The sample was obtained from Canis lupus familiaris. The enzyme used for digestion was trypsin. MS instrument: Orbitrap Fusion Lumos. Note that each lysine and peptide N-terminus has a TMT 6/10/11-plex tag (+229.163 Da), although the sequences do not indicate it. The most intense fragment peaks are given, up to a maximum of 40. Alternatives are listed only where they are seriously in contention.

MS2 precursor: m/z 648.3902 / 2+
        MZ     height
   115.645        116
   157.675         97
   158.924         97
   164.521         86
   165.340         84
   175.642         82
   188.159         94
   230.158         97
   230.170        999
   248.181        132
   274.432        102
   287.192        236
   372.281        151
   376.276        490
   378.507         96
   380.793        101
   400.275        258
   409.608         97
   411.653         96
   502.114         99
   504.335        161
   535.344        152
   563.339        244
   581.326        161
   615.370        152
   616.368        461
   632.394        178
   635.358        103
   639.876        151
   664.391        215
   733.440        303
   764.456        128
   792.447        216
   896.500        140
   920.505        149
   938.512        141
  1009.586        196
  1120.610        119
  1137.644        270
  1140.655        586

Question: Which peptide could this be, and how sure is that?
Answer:
- GLYTQQK	99%

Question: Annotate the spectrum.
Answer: whole tag 230.17 | b1 287.19 | a2 372.28 | y1 376.28 | b2 400.28 | y2 504.34 | a3 535.34 | b3 563.34 | y3-17 615.37 | y3 632.39 | precursor-17^2+ 639.88 | b4 664.39 | y4 733.44 | a5 764.46 | b5 792.45 | y5 896.50 | b6 920.51 | y6 1009.59

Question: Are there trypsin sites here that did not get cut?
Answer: Missed cleavages: none.

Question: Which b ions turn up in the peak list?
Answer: b1, b2, b3, b4, b5 and b6.

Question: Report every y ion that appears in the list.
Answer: y1, y2, y3, y4, y5 and y6.

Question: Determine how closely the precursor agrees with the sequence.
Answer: Against the calculated m/z of 648.3898, the error is +0.6 ppm.